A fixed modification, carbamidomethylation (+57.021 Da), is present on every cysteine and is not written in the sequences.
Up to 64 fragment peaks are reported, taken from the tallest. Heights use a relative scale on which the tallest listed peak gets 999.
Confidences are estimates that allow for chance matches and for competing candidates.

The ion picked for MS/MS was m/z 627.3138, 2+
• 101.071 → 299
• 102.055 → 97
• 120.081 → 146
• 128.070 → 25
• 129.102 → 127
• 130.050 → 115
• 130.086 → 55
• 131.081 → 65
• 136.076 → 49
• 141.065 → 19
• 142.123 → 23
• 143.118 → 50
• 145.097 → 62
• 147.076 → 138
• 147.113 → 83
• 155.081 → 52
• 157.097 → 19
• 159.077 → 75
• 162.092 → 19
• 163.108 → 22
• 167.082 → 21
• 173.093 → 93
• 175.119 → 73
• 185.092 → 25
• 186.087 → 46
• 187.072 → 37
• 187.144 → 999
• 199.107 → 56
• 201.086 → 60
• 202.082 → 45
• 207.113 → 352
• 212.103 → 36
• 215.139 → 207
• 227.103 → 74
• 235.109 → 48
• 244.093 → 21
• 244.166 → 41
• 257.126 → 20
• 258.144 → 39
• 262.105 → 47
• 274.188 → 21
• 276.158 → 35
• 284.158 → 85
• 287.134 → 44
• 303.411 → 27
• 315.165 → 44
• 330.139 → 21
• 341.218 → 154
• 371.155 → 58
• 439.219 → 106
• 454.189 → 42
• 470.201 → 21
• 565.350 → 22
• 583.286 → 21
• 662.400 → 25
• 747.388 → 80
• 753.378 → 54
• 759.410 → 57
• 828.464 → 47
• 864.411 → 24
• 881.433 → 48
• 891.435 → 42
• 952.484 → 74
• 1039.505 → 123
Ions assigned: 147.113 (y1); 276.158 (y2); 439.219 (y3); 753.378 (y6); 881.433 (y7); 952.484 (y8); 1039.505 (y9); 215.139 (b2); 129.102 (y1-H2O); 130.086 (y1-NH3); 258.144 (y2-H2O); 864.411 (y7-NH3); 284.158 (b3-H2O); 187.144 (a2); 287.134 (internal-SAQ); 315.165 (internal-SNI); 330.139 (internal-QSN); 101.071 (imm Q); 102.055 (imm E); 136.076 (imm Y)
Assignment: TLSAQSNIYEK, 90%
Chemical formula: C54H88N14O20; Calculated mass: 1252.6299 Da; Share of listed intensity explained: 51%; Cleavages seen: 7 of 10; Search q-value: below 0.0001; From protein: Dystonin (DST, A0ABI7WZP0); Protein's organism: Felis catus; Precursor neutral mass: 1252.613 Da; Order not fixed by the main ion series: T1-L2, S6-I8

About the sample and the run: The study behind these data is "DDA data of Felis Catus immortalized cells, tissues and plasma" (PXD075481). The material is from Felis catus. The sample: material: brain tissue; health: healthy. Digest: trypsin. Tandem mass spectra were obtained on Q Exactive HF by means of HCD fragmentation.